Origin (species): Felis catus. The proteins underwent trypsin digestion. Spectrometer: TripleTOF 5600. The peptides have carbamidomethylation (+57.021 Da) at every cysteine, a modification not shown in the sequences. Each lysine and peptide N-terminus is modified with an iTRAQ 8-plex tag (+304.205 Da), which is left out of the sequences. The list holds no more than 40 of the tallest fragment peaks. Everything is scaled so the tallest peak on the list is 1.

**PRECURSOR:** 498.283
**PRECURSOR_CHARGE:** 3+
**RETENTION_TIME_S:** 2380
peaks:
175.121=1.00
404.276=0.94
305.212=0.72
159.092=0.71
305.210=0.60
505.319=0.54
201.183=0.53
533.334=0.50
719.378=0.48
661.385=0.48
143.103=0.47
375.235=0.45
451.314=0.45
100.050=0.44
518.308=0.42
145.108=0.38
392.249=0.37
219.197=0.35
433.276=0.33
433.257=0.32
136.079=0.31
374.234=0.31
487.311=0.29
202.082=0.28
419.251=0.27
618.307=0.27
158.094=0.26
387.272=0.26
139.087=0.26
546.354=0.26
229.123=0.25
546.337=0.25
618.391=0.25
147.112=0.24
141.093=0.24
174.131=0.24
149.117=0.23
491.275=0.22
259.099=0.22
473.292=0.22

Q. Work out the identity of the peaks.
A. {"y1": 175.121, "y3": 387.272, "y4": 518.308, "y6": 719.378, "b1": 404.276, "b2": 533.334, "b3": 661.385, "y1-NH3": 158.094, "a2": 505.319, "intact tag": 305.212}

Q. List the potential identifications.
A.
1. VEQLSNMIVR [very high, 99%]

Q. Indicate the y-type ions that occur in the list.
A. y1, y3, y4 and y6.

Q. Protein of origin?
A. Transforming growth factor beta (TGFB1, A0ABI7XAP7), residues 377 to 386.